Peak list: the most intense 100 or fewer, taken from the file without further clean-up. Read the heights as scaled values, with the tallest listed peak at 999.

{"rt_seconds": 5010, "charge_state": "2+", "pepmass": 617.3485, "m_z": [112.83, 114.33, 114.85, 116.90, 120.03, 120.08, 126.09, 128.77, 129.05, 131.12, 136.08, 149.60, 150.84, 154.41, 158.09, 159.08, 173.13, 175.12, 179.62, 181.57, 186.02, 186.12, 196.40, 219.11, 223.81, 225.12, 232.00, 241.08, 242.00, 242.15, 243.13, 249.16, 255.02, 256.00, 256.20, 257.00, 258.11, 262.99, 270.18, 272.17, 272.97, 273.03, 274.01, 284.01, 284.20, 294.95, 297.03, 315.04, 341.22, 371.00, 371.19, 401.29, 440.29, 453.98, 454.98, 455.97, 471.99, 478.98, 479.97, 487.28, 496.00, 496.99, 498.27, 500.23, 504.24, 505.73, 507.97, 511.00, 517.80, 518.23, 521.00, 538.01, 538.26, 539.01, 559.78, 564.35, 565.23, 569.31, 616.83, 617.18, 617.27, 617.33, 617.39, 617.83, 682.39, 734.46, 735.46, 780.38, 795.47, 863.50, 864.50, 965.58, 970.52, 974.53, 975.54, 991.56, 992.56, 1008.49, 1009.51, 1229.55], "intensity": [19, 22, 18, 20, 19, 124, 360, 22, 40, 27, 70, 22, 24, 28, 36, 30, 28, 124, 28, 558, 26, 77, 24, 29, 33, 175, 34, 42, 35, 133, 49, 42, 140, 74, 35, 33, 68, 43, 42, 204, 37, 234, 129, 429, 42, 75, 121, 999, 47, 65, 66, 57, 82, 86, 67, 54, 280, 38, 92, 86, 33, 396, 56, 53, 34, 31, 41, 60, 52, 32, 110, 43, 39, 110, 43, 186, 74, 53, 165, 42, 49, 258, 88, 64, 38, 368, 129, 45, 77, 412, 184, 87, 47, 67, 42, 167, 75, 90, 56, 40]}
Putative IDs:
#1 [Acetyl]-SLQEGIYLLR [0.90]
Formula: C56H92N14O17; Precursor mass error: +4.8 ppm; Intensity explained: 23%; Bonds covered: 6 of 9; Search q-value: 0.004; Source protein: GPI transamidase component GAB1 (GAB1, P41733); Protein positions: 45-54; Observed mass: 1232.682 Da
Annotation:
m/z 136.08: immonium Y
m/z 158.09: y1-NH3
m/z 175.12: y1
m/z 225.12: b2-H2O
m/z 243.13: b2
m/z 371.19: b3
m/z 401.29: y3
m/z 487.28: y8-H2O^2
m/z 500.23: b4
m/z 564.35: y4
m/z 734.46: y6
m/z 735.46: y6+i
m/z 863.50: y7
m/z 864.50: y7+i
m/z 974.53: y8-NH3
m/z 975.54: y8-NH3+i
m/z 991.56: y8
m/z 992.56: y8+i

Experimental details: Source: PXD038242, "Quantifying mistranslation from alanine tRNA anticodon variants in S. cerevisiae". Derived from Saccharomyces cerevisiae. Conditions of this sample: material: cells; medium: medium lacking leucine and uracil. Proteolysis was carried out with trypsin. Spectra were acquired by HCD fragmentation; the instrument was Orbitrap Eclipse.